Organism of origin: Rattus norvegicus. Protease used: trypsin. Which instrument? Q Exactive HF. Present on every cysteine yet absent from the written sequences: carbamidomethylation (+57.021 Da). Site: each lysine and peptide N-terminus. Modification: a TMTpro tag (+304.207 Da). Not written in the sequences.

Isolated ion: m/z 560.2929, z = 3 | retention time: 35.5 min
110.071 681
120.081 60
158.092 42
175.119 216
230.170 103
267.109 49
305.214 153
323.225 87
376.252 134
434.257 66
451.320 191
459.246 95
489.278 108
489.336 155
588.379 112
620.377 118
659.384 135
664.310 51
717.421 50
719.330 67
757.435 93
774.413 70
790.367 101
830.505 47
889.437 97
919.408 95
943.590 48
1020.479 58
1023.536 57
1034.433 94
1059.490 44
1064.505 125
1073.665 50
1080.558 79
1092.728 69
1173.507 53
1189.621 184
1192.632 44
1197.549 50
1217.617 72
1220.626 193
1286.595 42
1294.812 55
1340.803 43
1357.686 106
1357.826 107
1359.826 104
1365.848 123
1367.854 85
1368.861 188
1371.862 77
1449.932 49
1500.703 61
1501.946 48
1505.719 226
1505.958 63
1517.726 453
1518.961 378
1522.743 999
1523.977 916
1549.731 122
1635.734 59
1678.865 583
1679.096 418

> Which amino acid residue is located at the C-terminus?
Arginine, written R.

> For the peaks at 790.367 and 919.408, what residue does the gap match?
The residue matching the gap of 129.041 is glutamate (E), residue mass 129.043.

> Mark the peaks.
m/z 175.119: y(1)
m/z 459.246: y(3)
m/z 719.330: y(5)
m/z 790.367: y(6)
m/z 919.408: y(7)
m/z 1034.433: y(8)
m/z 376.252: b(1)
m/z 489.336: b(2)
m/z 323.225: b(3)++
m/z 1220.626: b(8)
m/z 1357.686: b(9)
m/z 158.092: y(1)-NH3
m/z 1173.507: y(9)-NH3
m/z 1286.595: y(10)-NH3
m/z 1192.632: a(8)
m/z 1678.865: p
m/z 110.071: imm. H
m/z 120.081: imm. F
m/z 305.214: whole tag

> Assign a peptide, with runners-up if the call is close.
- AIRDEAMEHFR (0.99)
Another precursor seems to contribute: AIMHHEGHMDDGLNLSR, charge 4, m/z 560.03; its peaks: y(4) 489.278, b(3) 620.377, y(6) 659.384, b(4) 757.435, y(7) 774.413, y(8) 889.437, y(9) 1020.479, b(6) 1023.536, b(7) 1080.558, b(8) 1217.617, b(12) 1635.734